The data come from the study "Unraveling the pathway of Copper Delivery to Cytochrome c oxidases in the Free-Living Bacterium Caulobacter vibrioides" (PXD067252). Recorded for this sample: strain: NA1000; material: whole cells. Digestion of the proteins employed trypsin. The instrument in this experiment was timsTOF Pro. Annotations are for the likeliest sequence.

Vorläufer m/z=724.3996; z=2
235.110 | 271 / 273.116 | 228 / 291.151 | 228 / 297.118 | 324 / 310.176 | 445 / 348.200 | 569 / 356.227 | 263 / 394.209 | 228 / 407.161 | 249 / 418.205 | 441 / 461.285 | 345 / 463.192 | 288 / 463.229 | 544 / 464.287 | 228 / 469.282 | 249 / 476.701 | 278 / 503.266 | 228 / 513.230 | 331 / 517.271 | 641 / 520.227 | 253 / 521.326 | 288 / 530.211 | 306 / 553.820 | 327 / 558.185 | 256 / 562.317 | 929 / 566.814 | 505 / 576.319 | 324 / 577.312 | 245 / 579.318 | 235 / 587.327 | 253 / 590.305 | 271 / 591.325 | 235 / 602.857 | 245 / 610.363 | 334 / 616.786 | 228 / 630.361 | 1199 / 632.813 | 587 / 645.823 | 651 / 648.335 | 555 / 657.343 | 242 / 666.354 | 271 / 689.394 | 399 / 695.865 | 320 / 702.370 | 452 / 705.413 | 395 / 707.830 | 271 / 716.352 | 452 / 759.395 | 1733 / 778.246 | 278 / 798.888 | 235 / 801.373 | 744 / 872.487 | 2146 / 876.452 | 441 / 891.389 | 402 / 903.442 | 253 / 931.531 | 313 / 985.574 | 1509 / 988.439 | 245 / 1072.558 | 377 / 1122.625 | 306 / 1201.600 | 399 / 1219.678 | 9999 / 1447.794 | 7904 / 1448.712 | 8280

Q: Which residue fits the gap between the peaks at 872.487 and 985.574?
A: That is a gap of 113.087, so it matches leucine or isoleucine (L/I) (residue mass 113.084).

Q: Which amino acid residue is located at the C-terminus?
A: Arginine (R)

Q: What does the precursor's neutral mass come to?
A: (m/z − 1.00728) × 2 = 1446.785 Da.

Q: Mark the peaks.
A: {"418.205": "y3", "517.271": "y4", "630.361": "y5", "759.395": "y6", "872.487": "y7", "985.574": "y8", "1122.625": "y9", "1219.678": "y10", "463.229": "b4", "576.319": "b5", "689.394": "b6", "931.531": "b8", "273.116": "y2-17", "666.354": "y11-17^2", "1447.794": "prec", "348.200": "int PHL", "461.285": "int PHLI"}

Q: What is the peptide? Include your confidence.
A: VEPHLIELVQDR
Estimated probability: 99%